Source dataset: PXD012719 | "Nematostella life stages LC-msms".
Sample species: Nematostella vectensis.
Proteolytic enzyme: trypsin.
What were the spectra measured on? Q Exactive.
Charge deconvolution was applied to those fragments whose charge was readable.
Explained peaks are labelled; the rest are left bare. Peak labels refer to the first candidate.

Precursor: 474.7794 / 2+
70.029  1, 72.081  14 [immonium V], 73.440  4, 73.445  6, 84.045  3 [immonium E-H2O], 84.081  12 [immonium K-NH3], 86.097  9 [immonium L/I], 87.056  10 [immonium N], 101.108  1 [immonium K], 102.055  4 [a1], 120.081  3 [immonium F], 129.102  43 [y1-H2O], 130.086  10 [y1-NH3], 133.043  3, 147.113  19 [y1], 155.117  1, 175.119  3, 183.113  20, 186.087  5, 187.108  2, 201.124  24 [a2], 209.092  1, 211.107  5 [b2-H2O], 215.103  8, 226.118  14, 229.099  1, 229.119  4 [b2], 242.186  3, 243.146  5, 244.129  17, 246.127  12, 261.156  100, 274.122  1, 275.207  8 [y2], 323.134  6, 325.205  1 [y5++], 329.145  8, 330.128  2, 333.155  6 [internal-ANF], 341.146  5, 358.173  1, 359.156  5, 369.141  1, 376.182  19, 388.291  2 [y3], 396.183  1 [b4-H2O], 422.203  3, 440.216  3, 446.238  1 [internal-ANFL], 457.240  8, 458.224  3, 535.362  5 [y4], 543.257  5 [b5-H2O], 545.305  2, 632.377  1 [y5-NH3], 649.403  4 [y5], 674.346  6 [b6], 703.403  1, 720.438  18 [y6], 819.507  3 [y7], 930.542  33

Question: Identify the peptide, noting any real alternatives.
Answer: EVANFLKK, probability 99%

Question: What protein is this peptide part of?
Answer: Elongation factor 1-alpha (NEMVEDRAFT_v1g247215, A7SSW8), residues 173 to 180; it is shared, with other genes numbering 1.